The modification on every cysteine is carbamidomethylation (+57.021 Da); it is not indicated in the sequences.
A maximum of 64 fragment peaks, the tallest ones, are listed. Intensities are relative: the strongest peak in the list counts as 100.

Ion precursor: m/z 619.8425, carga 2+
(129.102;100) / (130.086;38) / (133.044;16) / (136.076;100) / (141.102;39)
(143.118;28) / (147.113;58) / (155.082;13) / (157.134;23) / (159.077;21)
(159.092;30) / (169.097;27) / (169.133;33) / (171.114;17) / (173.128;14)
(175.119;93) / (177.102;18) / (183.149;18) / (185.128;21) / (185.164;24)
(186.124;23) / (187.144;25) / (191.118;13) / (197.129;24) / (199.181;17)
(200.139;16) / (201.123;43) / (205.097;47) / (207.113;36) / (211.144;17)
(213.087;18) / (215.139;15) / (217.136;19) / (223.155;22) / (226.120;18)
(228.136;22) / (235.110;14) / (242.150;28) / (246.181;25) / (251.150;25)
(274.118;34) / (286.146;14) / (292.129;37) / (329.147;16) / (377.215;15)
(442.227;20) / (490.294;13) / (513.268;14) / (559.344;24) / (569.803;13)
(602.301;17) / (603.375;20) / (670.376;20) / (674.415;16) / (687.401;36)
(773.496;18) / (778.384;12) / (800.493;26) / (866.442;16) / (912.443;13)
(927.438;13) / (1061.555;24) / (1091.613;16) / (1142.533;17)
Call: FGSFIQAEIVK
Confidence: 99%
Other candidates: none
Elemental formula: C59H91N13O16
Monoisotopic mass: 1237.6707 Da
Precursor error: -0.2 ppm
Matched intensity: 31%
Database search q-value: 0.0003
Protein: Extra-cytoplasmic Solute Receptor (bug, Q1LK53)
Order taken from the database: A7-I9
Assigned peaks: 129.102 y1-H2O | 147.113 y1 | 205.097 b2 | 130.086 y1-NH3 | 292.129 b3 | 687.401 y6 | 274.118 b3-H2O | 800.493 y7 | 246.181 y2 | 559.344 y5 | 442.227 internal IQAE | 670.376 y6-NH3 | 177.102 a2 | 329.147 internal QAE | 1091.613 y10

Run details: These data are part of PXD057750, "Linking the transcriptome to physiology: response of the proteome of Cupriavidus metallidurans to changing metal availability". In terms of species, the sample is from Cupriavidus metallidurans CH34. Sample details: medium: Tris-buffered mineral salt medium with sodium gluconate. Digest: trypsin. Precursors were fragmented using HCD; instrument: Orbitrap Exploris 480.